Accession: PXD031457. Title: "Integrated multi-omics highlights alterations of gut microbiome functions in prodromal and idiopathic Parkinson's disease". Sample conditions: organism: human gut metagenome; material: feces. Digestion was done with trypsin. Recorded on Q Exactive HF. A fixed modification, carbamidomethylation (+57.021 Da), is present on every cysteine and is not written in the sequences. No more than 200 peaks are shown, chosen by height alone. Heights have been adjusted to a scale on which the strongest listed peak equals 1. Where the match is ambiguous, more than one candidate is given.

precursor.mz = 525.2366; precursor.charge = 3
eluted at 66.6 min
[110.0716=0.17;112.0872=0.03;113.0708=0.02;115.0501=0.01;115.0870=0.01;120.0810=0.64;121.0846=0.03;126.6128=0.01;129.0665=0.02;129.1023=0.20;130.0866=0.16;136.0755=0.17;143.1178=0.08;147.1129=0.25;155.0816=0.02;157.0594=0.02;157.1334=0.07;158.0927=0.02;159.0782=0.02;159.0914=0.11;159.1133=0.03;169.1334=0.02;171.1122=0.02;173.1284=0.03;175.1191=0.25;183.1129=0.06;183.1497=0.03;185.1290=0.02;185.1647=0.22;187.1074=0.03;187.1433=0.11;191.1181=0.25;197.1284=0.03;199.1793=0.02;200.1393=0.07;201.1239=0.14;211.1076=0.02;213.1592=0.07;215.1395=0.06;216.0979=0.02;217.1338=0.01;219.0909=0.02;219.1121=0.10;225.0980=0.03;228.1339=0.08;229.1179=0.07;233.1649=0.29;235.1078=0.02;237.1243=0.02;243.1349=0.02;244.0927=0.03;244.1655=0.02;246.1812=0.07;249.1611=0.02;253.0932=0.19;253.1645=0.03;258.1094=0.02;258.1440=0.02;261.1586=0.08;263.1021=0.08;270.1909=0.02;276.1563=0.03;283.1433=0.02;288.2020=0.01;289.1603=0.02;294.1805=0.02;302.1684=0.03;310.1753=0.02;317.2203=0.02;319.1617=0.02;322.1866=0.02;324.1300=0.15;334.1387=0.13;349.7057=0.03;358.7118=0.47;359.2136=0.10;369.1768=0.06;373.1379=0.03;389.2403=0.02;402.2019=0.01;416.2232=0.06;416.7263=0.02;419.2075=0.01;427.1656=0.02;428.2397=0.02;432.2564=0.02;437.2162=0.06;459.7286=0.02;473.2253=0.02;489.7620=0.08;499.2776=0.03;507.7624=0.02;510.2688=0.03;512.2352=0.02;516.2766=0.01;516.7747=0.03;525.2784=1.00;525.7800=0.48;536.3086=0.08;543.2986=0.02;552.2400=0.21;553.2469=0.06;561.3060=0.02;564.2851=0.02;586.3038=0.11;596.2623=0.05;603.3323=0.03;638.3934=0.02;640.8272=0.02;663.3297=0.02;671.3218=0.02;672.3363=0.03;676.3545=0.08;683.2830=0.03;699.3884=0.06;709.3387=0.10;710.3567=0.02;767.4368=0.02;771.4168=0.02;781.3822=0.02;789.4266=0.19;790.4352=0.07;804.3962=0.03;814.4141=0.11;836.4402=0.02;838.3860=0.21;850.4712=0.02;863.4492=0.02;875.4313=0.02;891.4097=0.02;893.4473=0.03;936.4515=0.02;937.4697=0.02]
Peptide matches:
1. DHAIDMSDQEWVK - 99%
Mods: none; Elemental formula: C67H100N18O24S; Theoretical neutral mass: 1572.6879 Da; Precursor mass error: +0.1 ppm; Cleavages seen: 10 of 12
Marked peaks: 110.0716 [H immonium] | 129.1023 [y1-H2O] | 130.0866 [y1-NH3] | 147.1129 [y1] | 159.0914 [W immonium] | 219.1121 [b4^2] | 225.0980 [a2] | 246.1812 [y2] | 253.0932 [b2] | 322.1866 [HAI internal] | 324.1300 [b3] | 373.1379 [DQE internal] | 419.2075 [b4-H2O] | 432.2564 [y3] | 437.2162 [b4] | 543.2986 [y4-H2O] | 552.2400 [b5] | 553.2469 [b5 13C] | 561.3060 [y4] | 672.3363 [y5-NH3] | 683.2830 [b6] | 804.3962 [y6] | 891.4097 [y7]